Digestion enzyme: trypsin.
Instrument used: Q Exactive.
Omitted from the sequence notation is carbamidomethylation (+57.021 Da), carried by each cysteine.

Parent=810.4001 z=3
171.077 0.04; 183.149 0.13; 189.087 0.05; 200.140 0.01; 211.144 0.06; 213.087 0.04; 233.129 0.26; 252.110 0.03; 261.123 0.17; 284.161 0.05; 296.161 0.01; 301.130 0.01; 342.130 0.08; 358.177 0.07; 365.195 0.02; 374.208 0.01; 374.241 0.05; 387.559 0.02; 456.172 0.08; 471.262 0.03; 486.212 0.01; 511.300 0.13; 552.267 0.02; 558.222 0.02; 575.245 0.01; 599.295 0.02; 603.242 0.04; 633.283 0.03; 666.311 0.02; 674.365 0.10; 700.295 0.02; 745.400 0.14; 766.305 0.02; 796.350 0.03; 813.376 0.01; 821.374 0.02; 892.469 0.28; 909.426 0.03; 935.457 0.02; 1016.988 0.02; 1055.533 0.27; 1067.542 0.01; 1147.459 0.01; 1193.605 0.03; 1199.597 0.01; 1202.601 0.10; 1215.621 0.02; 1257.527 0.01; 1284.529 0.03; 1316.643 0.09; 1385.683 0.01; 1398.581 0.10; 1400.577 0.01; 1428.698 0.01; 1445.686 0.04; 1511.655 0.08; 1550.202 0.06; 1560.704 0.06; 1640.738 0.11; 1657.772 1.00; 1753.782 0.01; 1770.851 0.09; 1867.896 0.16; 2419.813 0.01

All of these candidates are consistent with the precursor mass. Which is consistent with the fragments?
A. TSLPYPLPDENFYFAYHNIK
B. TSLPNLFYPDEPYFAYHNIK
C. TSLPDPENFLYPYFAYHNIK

Answer: A, TSLPYPLPDENFYFAYHNIK. In terms of matched b and y ions, the counts are 14 for A, 7 for B and 7 for C.

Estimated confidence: very strong
Labelled peaks:
374.24: y(3)
511.30: y(4)
674.37: y(5)
745.40: y(6)
892.47: y(7)
1055.53: y(8)
1202.60: y(9)
1316.64: y(10)
1445.69: y(11)
1560.70: y(12)
1657.77: y(13)
1770.85: y(14)
1867.90: y(15)
189.09: b(2)
1640.74: y(13)-NH3
171.08: b(2)-H2O
284.16: b(3)-H2O
183.15: int LP-CO
211.14: int LP
213.09: int PD
233.13: int PY-CO
252.11: int HN
261.12: int PY
301.13: int YH
342.13: int PDE
358.18: int PYP
365.20: int HNI
374.21: int LPY
456.17: int PDEN
471.26: int LPYP
486.21: int AYHN
552.27: int PLPDE
603.24: int PDENF
666.31: int PLPDEN
766.31: int PDENFY